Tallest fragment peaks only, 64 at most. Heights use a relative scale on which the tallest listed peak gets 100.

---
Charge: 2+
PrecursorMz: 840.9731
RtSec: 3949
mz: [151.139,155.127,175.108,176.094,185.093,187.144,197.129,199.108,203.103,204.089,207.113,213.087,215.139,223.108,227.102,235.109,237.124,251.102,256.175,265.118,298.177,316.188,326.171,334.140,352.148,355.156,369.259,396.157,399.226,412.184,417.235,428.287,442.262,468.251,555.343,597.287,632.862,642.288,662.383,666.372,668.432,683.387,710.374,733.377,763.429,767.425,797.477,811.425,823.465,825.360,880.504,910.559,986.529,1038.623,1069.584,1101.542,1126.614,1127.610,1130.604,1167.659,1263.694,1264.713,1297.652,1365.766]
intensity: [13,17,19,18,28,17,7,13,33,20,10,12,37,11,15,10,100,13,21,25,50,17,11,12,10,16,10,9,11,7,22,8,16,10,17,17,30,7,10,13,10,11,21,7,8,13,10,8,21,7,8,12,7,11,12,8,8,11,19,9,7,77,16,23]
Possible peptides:
1. TTITPEQLEILYQK[+4.0251] - 0.99
Elemental formula: C76H121[2H]4N17O25 | Theoretical neutral mass: 1679.9284 Da | Explained intensity: 45% | From protein: Zinc finger homeobox protein 3 (ZFHX3, Q15911) | Residues: 2646-2659 | Measured neutral mass: 1679.932 Da
Labelled peaks: 151.14 = y1; 175.11 = a2; 185.09 = b2-H2O; 203.10 = b2; 298.18 = b3-H2O; 316.19 = b3; 399.23 = b4-H2O; 417.24 = b4; 442.26 = y3; 468.25 = internal-PEQL; 555.34 = y4; 597.29 = internal-PEQLE; 632.86 = y10 2+; 668.43 = y5; 683.39 = y11 2+; 710.37 = internal-PEQLEI; 797.48 = y6; 910.56 = y7; 1038.62 = y8; 1126.61 = b10; 1127.61 = b10 isotope; 1167.66 = y9; 1264.71 = y10; 1365.77 = y11

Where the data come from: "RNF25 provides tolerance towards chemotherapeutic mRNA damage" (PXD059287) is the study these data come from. Sample origin: Homo sapiens. Sample details: strain: HAP1; material: cells; dose: 5 µM; time: 4 hours; extract: diGly (ubiquitin remnant) peptide enrichment. Protein cleavage by trypsin. Instrument and fragmentation method: Q Exactive Plus, HCD.